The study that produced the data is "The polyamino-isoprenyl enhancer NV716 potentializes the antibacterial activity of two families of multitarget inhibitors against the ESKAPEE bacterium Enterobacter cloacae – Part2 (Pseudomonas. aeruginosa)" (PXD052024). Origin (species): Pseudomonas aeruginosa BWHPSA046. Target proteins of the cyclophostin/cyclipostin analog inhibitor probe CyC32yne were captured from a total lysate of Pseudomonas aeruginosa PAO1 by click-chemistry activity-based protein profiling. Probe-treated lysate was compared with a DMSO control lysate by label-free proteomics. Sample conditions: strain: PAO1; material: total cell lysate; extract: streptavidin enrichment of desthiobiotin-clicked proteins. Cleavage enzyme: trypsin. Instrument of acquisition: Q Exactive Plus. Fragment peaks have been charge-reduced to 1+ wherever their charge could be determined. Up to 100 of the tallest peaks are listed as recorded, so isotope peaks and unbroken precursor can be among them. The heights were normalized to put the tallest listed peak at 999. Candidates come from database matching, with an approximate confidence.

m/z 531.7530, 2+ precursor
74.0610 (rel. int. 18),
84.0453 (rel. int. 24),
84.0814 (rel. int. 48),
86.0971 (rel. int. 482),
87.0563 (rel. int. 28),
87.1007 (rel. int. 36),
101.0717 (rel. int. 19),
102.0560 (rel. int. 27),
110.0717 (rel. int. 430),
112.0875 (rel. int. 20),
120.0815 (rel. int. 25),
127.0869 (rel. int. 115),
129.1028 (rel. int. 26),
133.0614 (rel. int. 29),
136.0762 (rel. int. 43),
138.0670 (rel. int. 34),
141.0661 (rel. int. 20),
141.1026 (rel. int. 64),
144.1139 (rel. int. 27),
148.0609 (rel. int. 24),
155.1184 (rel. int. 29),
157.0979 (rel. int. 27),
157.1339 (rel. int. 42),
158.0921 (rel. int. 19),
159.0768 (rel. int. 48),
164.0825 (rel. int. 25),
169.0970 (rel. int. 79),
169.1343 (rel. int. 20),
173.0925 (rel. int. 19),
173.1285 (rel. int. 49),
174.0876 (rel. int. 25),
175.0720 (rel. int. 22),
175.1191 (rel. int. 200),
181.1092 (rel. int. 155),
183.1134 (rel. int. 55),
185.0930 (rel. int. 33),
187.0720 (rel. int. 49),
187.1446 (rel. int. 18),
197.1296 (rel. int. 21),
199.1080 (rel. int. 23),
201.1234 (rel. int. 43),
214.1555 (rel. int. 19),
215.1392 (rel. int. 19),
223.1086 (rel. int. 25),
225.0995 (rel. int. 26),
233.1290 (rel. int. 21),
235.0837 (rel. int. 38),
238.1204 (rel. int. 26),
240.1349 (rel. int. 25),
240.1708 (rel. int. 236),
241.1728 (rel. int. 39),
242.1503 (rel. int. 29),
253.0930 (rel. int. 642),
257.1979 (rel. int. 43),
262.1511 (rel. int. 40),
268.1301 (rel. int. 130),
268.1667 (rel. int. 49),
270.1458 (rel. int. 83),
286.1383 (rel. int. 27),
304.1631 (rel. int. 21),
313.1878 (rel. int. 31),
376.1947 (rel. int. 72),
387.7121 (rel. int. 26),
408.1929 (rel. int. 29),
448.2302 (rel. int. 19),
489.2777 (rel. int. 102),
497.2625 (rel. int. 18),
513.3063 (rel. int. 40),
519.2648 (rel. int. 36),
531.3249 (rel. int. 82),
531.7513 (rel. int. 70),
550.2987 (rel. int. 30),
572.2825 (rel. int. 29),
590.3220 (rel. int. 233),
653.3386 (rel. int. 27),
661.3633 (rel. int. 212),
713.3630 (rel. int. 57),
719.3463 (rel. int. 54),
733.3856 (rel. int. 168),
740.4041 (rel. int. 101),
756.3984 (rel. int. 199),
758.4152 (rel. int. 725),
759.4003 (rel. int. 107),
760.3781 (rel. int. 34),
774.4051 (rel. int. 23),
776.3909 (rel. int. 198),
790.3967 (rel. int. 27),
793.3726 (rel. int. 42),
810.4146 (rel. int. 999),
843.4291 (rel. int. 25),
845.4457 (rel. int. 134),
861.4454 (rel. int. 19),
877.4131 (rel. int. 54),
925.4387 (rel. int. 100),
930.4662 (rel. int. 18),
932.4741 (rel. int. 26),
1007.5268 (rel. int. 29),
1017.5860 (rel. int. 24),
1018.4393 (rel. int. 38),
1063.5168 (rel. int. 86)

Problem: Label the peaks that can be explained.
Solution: imm. E-H2O (84.0453), imm. E (102.0560), imm. H (110.0717), imm. R-NH3 (112.0875), imm. F (120.0815), imm. Y (136.0762), y1-NH3+ (158.0921), y1+ (175.1191), a2+ (225.0995), b2-H2O+ (235.0837), b2+ (253.0930), y2+ (304.1631), internal-PYF (408.1929), precursor++ (531.7513), y4+ (550.2987), y5+ (713.3630), y6+ (810.4146), y7+ (925.4387)

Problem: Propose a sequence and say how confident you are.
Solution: HDPYFVER, probability 99%